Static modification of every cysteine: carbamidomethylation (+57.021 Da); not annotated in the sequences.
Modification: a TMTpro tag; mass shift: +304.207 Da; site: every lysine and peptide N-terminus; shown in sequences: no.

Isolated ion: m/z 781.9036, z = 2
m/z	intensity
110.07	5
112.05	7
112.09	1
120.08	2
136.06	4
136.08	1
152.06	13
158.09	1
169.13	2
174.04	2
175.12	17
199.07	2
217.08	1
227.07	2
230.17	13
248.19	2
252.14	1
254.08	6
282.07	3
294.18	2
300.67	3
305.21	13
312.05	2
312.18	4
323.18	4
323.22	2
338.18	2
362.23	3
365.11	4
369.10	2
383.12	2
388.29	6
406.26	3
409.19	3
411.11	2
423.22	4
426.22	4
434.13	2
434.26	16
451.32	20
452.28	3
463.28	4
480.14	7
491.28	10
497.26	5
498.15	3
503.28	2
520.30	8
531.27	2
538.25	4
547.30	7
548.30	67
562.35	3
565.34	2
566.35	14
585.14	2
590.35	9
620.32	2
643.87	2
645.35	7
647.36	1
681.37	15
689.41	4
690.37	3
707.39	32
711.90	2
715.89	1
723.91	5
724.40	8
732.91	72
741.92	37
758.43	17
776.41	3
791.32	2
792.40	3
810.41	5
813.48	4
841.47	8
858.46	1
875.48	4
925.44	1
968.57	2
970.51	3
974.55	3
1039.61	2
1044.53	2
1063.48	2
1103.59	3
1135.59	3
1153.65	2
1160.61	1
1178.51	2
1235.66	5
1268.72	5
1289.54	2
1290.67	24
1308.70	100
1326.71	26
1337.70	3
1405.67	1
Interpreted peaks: 110.07 -> immonium H | 112.09 -> immonium R-NH3 | 158.09 -> y1-NH3 | 175.12 -> y1 | 305.21 -> intact tag | 312.18 -> y2 | 362.23 -> b1 | 409.19 -> y3-NH3 | 426.22 -> y3 | 463.28 -> a2 | 491.28 -> b2 | 497.26 -> y4 | 562.35 -> a3 | 590.35 -> b3 | 689.41 -> b4 | 690.37 -> y6-NH3 | 707.39 -> y6 | 732.91 -> prec-H3PO4++ | 758.43 -> b5-H3PO4 | 776.41 -> y7-H3PO4 | 875.48 -> y8-H3PO4 | 968.57 -> b7-H3PO4 | 974.55 -> y9-H3PO4 | 1039.61 -> b8-H3PO4 | 1103.59 -> y10-H3PO4 | 1153.65 -> b9-H3PO4
Best candidate: GEVVS[Phospho]PLANHR (prob. 0.99)
Modifications: phosphorylation on S5 | Calculated monoisotopic mass: 1561.7938 Da | Error: -0.8 ppm | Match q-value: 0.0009 | Protein: NK-tumor recognition protein (Nktr, P30415) | Species: Mus musculus | Observed mass: 1561.793 Da

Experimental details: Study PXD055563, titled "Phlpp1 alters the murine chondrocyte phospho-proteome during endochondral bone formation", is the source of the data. In terms of species, the sample is from Mus musculus. Sample details: material: chondrocytes; extract: phosphopeptide enriched (Fe-NTA); fraction: 01. Protein cleavage by trypsin. For these measurements the instrument was Orbitrap Fusion Lumos.